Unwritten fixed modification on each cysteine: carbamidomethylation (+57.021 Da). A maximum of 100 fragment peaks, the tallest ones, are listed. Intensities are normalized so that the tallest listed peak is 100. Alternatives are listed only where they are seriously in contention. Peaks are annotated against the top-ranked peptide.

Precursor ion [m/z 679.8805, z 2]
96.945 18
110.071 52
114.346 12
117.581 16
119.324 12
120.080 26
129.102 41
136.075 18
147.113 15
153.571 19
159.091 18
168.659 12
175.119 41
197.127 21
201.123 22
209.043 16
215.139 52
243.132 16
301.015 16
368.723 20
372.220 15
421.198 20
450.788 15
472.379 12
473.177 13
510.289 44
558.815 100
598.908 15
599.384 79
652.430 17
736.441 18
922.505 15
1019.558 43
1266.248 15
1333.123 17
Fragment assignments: 110.07 [immonium H], 159.09 [immonium W], 175.12 [y1], 215.14 [a2], 243.13 [b2], 368.72 [y6 2+], 372.22 [y3-NH3], 421.20 [int(PWH)], 510.29 [y8 2+], 558.82 [y9 2+], 599.38 [y5], 736.44 [y6]
Suggested sequence: ELPPWHPLTIR
Probability correct: 0.99
Mods: none
Intensity explained: 53%
Cleavages seen: 5 of 10
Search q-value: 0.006
Protein: TniQ domain-containing protein (NITMOv2_0117, A0A0K2G7H6)
Position in protein: 63-73
Observed mass: 1357.746 Da
Order not shown by the fragments: E1-L2, P4-W5, P7-I10

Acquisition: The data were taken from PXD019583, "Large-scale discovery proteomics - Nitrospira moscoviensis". The biological material was derived from Nitrospira moscoviensis. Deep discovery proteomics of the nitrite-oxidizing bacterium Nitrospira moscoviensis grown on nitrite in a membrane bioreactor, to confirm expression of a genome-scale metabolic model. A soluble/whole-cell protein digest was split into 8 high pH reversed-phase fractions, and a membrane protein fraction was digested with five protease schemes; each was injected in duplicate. Sample conditions: run type: fraction series; strain: M-1; genome: NZ_CP011801.1; material: cells; medium: NOB mineral salts medium with nitrite; setting: membrane bioreactor, steady state; extract: soluble protein fraction, high pH reversed-phase fractionated; fraction: high pH fraction 7. The peptides come from proteins digested with trypsin. The instrument was Q Exactive.